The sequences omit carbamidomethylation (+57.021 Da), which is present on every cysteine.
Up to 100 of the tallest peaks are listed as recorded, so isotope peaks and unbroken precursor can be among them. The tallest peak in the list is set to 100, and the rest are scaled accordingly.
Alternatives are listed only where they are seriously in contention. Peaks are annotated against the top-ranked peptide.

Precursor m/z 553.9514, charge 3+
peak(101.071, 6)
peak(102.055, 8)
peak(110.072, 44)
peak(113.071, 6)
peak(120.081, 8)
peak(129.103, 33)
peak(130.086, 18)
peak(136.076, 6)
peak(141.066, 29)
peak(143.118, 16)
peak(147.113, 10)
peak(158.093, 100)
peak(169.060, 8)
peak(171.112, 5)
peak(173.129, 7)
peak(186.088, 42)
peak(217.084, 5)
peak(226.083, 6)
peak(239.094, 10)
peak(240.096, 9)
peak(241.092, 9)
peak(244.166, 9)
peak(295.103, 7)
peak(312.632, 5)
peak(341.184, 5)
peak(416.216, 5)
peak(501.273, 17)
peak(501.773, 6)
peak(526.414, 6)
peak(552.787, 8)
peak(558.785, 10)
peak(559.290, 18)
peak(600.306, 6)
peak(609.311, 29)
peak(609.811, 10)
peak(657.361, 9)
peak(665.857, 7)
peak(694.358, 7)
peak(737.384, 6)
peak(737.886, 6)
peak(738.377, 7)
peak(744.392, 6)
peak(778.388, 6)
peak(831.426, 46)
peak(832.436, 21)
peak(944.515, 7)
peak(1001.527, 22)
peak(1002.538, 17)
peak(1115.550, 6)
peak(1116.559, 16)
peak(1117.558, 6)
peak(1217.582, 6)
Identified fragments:
147.113 → y1 +K
244.166 → y2 +P
657.361 → y5 +QER
744.392 → y6 +S
831.426 → y7 +S
416.216 → y7^2
944.515 → y8 +L
1001.527 → y9 +G
501.273 → y9^2
1116.559 → y10 +N(deam)
558.785 → y10^2
609.311 → y11^2 +T
665.857 → y12^2 +L
694.358 → y13^2 +G
737.886 → y14^2 +S
186.088 → b2 +NA
129.103 → y1-H2O
130.086 → y1-NH3
600.306 → y11-H2O^2
169.060 → b2-NH3
158.093 → a2
143.118 → int(GL-CO)
171.112 → int(GL)
101.071 → imm Q
102.055 → imm E
501.773 → y9^2 isotope
609.811 → y11^2 isotope
832.436 → y7 isotope
1002.538 → y9 isotope
1117.558 → y10 isotope
Putative peptide: NASGLTN(deam)GLSSQERPK [99%]
Mods: deamidation on N7; Chemical formula: C67H114N22O27; Calculated monoisotopic mass: 1658.8224 Da; Cleavages seen: 12 of 15; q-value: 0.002; Protein match: Pleckstrin homology domain-containing family A member 6 (PLEKHA6, Q9Y2H5)

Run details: Source organism: Homo sapiens. The sample: strain: 5-8F nasopharyngeal carcinoma cell line; material: cell lysate; health: nasopharyngeal carcinoma; extract: anti-EphA2 co-immunoprecipitate, SDS-PAGE in-gel tryptic digest. Enzyme used for proteolysis: trypsin. The peptide ions were fragmented by HCD; the mass spectrometer was Q Exactive.